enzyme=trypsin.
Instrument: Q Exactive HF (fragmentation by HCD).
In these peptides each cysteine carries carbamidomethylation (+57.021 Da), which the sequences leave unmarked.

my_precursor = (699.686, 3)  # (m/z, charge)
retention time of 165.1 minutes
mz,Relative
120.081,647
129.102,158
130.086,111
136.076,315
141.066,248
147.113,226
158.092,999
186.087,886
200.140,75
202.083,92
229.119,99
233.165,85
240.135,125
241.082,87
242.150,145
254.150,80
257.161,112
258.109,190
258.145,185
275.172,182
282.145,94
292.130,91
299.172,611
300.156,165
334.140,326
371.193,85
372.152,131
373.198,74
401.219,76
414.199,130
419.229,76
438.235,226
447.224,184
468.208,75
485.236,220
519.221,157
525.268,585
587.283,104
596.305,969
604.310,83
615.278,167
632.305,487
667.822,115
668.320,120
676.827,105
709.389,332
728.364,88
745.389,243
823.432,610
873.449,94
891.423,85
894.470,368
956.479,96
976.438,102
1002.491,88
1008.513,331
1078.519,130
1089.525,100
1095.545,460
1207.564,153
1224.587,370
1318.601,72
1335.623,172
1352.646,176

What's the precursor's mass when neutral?
2096.036 Da; that is (m/z − 1.00728) times 3.

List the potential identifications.
NAIDAFIQESNANIASYQK [99%]

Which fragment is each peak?
y1 (147.113) | y2 (275.172) | y3 (438.235) | y4 (525.268) | y5 (596.305) | y6 (709.389) | y7 (823.432) | y8 (894.470) | y9 (1008.513) | y10 (1095.545) | y11 (1224.587) | y12 (1352.646) | y12(2+) (676.827) | y17(2+) (956.479) | b2 (186.087) | b3 (299.172) | b4 (414.199) | b5 (485.236) | b6 (632.305) | b7 (745.389) | b8 (873.449) | b9 (1002.491) | b10 (1089.525) | y1-H2O (129.102) | y1-NH3 (130.086) | y2-H2O (257.161) | y2-NH3 (258.145) | y10-NH3 (1078.519) | y11-NH3 (1207.564) | y12-NH3 (1335.623) | y12-H2O(2+) (667.822) | y12-NH3(2+) (668.320) | y16-NH3(2+) (891.423) | b3-NH3 (282.145) | b5-NH3 (468.208) | b6-NH3 (615.278) | b7-NH3 (728.364) | a2 (158.092) | a6 (604.310) | internal SN (202.083) | internal ID (229.119) | internal IQ (242.150) | internal QE (258.109) | internal YQ (292.130) | internal AID (300.156) | internal DAF (334.140) | internal IQE (371.193) | internal IDAF (447.224) | immonium F (120.081) | immonium Y (136.076)

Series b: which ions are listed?
b2, b3, b4, b5, b6, b7, b8, b9 and b10.